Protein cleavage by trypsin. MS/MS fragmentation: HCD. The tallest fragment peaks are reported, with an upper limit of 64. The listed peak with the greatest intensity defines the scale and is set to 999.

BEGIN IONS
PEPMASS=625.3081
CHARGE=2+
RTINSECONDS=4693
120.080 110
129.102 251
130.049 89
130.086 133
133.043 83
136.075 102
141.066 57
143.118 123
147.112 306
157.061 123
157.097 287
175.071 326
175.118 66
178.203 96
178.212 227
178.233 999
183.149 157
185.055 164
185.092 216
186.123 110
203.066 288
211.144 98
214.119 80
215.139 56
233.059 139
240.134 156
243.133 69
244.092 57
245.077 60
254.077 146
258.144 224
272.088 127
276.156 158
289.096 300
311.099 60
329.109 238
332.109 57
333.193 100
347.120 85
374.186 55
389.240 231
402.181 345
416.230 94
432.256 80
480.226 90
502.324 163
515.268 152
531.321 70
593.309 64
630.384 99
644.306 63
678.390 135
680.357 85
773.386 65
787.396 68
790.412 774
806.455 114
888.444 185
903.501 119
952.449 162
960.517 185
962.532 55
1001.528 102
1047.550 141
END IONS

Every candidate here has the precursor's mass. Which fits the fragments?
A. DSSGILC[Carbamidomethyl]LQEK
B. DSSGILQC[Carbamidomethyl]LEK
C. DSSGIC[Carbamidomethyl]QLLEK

Choice C (DSSGIC[Carbamidomethyl]QLLEK). For the b and y ions, the match counts are 8 for A, 9 for B and 11 for C.

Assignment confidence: 0.99
Peaks accounted for:
| m/z | ion |
|---|---|
| 790.412 | y6 |
| 402.181 | int. IC[Carbamidomethyl]Q |
| 175.071 | a2 |
| 147.112 | y1 |
| 203.066 | b2 |
| 129.102 | y1-H2O |
| 329.109 | b4-H2O |
| 389.240 | y3 |
| 258.144 | y2-H2O |
| 960.517 | y8 |
| 185.055 | b2-H2O |
| 502.324 | y4 |
| 276.156 | y2 |
| 515.268 | y9-H2O^2+ |
| 1047.550 | y9 |
| 130.086 | y1-NH3 |
| 272.088 | b3-H2O |
| 903.501 | y7 |
| 630.384 | y5 |
| 347.120 | b4 |
| 133.043 | imm C(cam) |
| 773.386 | y6-NH3 |